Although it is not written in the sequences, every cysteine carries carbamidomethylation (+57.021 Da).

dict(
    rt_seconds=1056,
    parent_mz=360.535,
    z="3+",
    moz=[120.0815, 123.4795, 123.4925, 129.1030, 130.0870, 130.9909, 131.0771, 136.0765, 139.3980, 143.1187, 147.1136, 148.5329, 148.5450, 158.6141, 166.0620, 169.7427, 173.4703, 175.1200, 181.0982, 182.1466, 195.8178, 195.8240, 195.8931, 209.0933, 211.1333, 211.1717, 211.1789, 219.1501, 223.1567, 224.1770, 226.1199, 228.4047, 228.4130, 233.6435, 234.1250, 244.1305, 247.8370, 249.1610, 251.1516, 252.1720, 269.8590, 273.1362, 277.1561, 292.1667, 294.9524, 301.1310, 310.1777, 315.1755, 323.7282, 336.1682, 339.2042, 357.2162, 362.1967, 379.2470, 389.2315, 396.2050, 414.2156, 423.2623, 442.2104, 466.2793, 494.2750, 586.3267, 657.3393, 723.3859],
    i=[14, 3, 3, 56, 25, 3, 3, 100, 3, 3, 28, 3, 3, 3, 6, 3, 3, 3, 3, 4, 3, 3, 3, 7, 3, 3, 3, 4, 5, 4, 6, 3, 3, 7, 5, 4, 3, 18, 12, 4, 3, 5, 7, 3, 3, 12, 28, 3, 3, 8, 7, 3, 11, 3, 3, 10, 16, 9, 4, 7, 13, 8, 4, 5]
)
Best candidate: DKIHYLYK (confidence 99%)
Molecular formula: C52H78N12O13
Matched intensity: 71%
Bonds covered: 6 of 7
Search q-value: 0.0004
Protein's organism: Kuenenia stuttgartiensis
Neutral mass: 1078.583 Da
Order not fixed by the main ion series: D1-K2
Ion assignments: y_1-H2O+ 129.10, y_1-NH3+ 130.09, Imm-Y 136.08, y_1+ 147.11, int. IH-CO 223.16, b_2-H2O+ 226.12, b_2+ 244.13, int. YL-CO 249.16, int. IH 251.15, int. HY-CO 273.14, int. YL 277.16, y_2-H2O+ 292.17, int. HY 301.13, y_2+ 310.18, b_3-H2O+ 339.20, b_3+ 357.22, y_5++ 362.20, int. KIH 379.25, int. IHY 414.22, y_3+ 423.26, a_4+ 466.28, b_4+ 494.28, y_4+ 586.33, b_5+ 657.34, y_5+ 723.39

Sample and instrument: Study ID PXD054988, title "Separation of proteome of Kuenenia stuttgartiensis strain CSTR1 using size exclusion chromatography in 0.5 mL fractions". The sample was obtained from Candidatus Kuenenia stuttgartensis. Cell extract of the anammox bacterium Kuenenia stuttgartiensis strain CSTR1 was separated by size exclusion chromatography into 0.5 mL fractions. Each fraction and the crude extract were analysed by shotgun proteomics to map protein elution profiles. Experimental condition: run type: fraction series; strain: CSTR1; material: cell extract; extract: size exclusion fraction F18 (0.5 mL); fraction: F18. The digestion used trypsin. Fragmentation by HCD; spectra measured on Orbitrap Fusion.